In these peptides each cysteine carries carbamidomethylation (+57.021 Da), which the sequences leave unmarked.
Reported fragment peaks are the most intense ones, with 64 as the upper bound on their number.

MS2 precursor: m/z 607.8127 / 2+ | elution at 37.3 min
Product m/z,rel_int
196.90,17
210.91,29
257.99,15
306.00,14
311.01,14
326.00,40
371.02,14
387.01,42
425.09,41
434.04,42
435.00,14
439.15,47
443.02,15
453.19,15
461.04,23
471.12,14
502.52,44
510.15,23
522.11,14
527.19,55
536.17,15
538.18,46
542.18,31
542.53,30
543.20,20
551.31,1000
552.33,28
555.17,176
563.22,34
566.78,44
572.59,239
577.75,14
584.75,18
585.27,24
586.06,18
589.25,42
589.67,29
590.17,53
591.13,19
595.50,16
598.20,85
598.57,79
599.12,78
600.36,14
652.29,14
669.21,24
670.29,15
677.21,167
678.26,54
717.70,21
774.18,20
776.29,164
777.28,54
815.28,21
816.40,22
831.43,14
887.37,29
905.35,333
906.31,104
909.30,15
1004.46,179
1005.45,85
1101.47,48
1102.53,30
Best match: IPVEVNEQMR
Reliability: 99%
Could also be: n/a
Chemical formula: C51H87N15O17S
Theoretical neutral mass: 1213.6125 Da
Error: -1.4 ppm
Matched intensity: 60%
Backbone bonds with an ion: 7 of 9
Measured neutral mass: 1213.611 Da
Order not shown by the fragments: Q8-R10
Identified fragments:
434.04	y3
435.00	y3 M+1
439.15	b4
538.18	b5
551.31	y9++
563.22	y4
652.29	b6
677.21	y5
678.26	y5 M+1
776.29	y6
777.28	y6 M+1
887.37	y7-H2O
905.35	y7
906.31	y7 M+1
1004.46	y8
1005.45	y8 M+1
1101.47	y9
1102.53	y9 M+1

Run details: Sample: Rhizobium cf. leguminosarum. The sample: material: whole cell lysate; treatment: sulfoquinovose. The protease here was trypsin. Instrument: LTQ Orbitrap Elite (fragmentation by CID). Fragment masses are of low resolution, good to about 0.5 m/z.